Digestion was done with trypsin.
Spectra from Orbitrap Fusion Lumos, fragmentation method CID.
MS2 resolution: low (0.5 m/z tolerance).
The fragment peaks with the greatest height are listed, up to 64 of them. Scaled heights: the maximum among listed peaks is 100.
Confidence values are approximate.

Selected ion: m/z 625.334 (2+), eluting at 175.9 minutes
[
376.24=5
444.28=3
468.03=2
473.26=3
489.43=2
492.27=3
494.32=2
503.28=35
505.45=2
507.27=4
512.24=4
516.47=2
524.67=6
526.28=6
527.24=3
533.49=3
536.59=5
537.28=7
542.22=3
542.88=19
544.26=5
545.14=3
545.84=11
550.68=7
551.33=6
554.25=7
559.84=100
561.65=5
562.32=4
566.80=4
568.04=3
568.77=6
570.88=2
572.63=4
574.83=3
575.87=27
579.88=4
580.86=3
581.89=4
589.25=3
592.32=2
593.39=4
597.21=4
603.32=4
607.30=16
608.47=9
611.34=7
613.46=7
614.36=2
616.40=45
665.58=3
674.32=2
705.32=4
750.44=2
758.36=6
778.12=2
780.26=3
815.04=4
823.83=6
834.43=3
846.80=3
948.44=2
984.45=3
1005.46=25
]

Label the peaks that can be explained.
616.40 -> prec-H2O++ | 1005.46 -> b7 | 705.32 -> b4 | 834.43 -> b5 | 674.32 -> y6 | 948.44 -> b6

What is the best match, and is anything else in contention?
(tmt)-QFAEENGLL
How sure: high, 99%
Could also be: nothing close

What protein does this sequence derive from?
Ras-related protein Rab-14 (Rab14, P61107), residues 141 to 149.

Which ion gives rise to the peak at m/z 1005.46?
mz=1005.46; ion=b7; description=the first 7 residues (QFAEENG), charge 1+